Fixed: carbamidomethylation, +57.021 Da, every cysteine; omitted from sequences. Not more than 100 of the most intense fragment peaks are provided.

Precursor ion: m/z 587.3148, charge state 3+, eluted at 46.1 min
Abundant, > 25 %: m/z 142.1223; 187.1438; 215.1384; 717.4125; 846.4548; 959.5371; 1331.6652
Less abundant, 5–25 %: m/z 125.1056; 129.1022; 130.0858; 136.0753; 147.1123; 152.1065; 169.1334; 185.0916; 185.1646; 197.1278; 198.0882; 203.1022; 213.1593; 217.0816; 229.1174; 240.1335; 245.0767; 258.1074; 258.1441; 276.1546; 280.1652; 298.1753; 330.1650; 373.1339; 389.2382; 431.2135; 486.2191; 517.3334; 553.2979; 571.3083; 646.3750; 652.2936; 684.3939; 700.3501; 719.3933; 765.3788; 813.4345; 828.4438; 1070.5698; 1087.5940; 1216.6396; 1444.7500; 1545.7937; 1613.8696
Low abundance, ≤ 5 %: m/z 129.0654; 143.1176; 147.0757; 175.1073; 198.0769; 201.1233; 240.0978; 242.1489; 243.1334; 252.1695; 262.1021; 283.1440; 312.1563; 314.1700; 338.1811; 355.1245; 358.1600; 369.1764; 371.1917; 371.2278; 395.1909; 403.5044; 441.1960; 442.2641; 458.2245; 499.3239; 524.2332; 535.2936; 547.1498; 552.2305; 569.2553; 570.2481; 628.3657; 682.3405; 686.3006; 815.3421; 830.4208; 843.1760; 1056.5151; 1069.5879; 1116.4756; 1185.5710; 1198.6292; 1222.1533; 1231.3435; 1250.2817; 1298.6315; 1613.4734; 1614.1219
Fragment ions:
129.1022	y1-H2O
130.0858	y1-NH3
147.1123	y1
175.1073	int(TT-CO)
185.0916	int(TT-H2O)
187.1438	a2
197.1278	b2-H2O
201.1233	int(LD-CO)
203.1022	int(TT)
215.1384	b2
217.0816	int(DE-CO)
229.1174	int(LD)
240.0978	int(EQ-H2O)
242.1489	int(QL)
243.1334	int(LE)
245.0767	int(DE)
258.1074	int(EQ)
258.1441	y2-H2O
276.1546	y2
298.1753	b3-H2O
312.1563	int(TLD-H2O)
314.1700	int(LEA)
330.1650	int(TLD)
355.1245	int(DEQ-H2O)
358.1600	int(LDE)
371.1917	int(EQL)
371.2278	y3-H2O
373.1339	int(DEQ)
389.2382	y3
431.2135	int(TTLD)
442.2641	int(AEKL)
458.2245	int(EAEK)
486.2191	int(LDEQ)
499.3239	y4-H2O
517.3334	y4
535.2936	y9-H2O++
628.3657	y5-H2O
646.3750	y5
717.4125	y6
828.4438	y7-H2O
846.4548	y7
959.5371	y8
1069.5879	y9-H2O
1070.5698	y9-NH3
1087.5940	y9
1198.6292	y10-H2O
1216.6396	y10
1331.6652	y11
1444.7500	y12
1545.7937	y13
Best candidate: LTTLDEQLEAEKLEK (0.99)
Mods: none | Theoretical neutral mass: 1758.9251 Da | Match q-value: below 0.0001

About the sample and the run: Organism of origin: Schistosoma mansoni. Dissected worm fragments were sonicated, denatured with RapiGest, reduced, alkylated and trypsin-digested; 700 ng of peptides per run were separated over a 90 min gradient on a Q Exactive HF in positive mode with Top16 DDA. The sample was digested using trypsin. Mass spectrometer used: Q Exactive HF.